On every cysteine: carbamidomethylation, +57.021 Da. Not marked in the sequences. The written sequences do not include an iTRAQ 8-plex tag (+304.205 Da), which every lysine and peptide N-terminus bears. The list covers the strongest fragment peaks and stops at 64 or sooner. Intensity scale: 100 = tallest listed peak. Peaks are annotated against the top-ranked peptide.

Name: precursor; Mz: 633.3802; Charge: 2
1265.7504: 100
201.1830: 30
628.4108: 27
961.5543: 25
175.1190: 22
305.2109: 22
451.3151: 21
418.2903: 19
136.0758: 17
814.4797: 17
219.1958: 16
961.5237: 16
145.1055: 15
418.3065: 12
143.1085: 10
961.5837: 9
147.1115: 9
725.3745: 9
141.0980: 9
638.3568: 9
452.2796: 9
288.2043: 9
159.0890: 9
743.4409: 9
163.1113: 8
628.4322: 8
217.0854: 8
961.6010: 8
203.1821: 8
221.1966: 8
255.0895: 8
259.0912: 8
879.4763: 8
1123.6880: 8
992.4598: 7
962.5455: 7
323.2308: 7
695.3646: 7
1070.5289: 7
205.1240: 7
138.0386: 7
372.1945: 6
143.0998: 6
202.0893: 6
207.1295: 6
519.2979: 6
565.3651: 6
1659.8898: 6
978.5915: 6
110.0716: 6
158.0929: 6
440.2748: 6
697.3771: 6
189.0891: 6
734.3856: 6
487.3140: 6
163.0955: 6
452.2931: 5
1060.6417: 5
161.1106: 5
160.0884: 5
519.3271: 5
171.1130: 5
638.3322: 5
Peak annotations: y1 +R (175.1190) | y2 +L (288.2043) | y6 (628.4108) | y7 +D (743.4409) | y8 +A (814.4797) | b1 +F (452.2796) | b3 +AD (638.3568) | b4 +G (695.3646) | b6 +LA (879.4763) | y1-NH3 (158.0929) | precursor (1265.7504) | intact tag (305.2109)
Best hit: FADGLAVLR
Chance of being right: 0.99
Other contenders: none
Modified residues: only the fixed ones
Precursor error: +1.0 ppm
Intensity explained: 34%
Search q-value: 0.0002
Measured neutral mass: 1264.746 Da
Order not fixed by the main ion series: L5-A6

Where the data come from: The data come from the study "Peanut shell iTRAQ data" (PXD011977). Species of origin: Arachis hypogaea. Digestion protease: trypsin. Spectrometer: TripleTOF 5600.